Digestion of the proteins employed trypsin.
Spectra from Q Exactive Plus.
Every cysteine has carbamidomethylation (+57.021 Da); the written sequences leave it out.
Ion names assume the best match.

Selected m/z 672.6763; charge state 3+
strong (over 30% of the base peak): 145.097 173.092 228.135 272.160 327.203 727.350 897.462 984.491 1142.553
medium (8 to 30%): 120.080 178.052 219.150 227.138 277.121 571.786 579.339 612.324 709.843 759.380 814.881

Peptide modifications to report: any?
No, none to report.

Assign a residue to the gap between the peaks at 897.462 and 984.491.
Observed difference: 87.029. Matching residue: serine (S). Residue mass: 87.032.

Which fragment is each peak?
b2 (173.09) | b3 (272.16) | y6 (727.35) | a2 (145.10) | VQ internal (228.14) | y11 (1142.55) | VVQ internal (327.20) | y8 (897.46) | y9 (984.49) | y14^2 (759.38) | immonium F (120.08) | y5 (612.32) | FE internal (277.12) | y13^2 (709.84) | y11^2 (571.79) | y15-NH3^2 (814.88)

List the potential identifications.
TAVVQVFEGTSGIDAQHTR
Reliability: 99%

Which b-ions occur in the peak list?
b2 and b3.

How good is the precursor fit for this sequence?
m/z calculated: 672.6763. Resulting error: -0.1 ppm.